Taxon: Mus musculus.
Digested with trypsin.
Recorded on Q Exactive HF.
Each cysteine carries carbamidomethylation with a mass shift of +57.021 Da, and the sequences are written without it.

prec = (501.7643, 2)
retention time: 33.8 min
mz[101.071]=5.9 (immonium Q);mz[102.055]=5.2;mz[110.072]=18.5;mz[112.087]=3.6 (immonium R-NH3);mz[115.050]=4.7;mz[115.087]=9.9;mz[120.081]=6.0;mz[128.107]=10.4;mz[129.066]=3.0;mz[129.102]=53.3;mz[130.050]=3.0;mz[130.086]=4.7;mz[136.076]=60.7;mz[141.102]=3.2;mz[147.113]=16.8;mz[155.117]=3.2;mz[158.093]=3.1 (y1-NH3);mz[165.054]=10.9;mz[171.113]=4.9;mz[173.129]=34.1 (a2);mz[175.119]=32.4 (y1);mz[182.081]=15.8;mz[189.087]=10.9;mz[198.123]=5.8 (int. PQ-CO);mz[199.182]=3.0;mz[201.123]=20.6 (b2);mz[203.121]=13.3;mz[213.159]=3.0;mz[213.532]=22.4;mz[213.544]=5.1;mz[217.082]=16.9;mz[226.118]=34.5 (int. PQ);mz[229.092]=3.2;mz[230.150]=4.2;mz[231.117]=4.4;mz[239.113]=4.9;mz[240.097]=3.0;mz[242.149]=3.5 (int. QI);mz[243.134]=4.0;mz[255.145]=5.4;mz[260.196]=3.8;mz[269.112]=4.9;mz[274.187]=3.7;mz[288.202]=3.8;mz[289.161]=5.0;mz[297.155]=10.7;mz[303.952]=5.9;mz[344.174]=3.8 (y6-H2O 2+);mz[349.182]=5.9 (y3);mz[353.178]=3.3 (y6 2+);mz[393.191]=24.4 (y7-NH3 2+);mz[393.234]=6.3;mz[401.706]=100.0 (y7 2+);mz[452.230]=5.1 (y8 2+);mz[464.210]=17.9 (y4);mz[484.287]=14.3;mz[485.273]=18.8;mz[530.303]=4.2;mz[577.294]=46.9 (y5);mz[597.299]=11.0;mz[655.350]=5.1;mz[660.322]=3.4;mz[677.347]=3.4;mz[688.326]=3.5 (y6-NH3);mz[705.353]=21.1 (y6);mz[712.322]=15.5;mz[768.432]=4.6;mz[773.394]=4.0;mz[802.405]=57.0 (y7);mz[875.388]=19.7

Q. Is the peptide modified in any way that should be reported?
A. No modifications to list.

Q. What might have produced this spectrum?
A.
#1 VTPQIDSSR [almost certain, 99%]

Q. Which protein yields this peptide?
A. Krueppel-like factor 10 (Klf10, O89091), residues 356 to 364; it is shared, with other genes numbering 1.

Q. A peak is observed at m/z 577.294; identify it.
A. m/z 577.294 is identified as y5, representing the last 5 residues (IDSSR), charge 1+.